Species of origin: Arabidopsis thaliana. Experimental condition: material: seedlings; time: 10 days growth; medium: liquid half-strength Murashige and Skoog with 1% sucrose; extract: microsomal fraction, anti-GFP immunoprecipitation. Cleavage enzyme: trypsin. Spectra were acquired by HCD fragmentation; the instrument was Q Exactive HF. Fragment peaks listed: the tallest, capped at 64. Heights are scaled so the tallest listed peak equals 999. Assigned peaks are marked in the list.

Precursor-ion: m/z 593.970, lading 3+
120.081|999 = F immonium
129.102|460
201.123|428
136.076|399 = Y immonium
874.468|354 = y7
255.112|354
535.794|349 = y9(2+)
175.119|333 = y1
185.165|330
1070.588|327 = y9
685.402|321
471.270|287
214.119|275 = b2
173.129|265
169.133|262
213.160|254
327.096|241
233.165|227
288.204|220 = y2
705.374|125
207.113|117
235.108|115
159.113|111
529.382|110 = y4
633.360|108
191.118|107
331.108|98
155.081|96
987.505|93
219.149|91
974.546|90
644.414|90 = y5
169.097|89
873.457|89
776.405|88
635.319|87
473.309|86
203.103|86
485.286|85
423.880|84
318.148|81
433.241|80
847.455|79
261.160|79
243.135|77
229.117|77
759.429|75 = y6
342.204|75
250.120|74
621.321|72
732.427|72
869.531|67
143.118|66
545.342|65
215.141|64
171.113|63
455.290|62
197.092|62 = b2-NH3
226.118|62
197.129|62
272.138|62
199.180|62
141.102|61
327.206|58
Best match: VNYAFDPVDDDKIIR
Certainty: very strong, 99%
Competing matches: -
Modified residues: none | Monoisotopic mass: 1778.8839 Da | Cleavages seen: 8 of 14 | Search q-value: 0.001 | Species: Arabidopsis thaliana | Observed mass: 1778.888 Da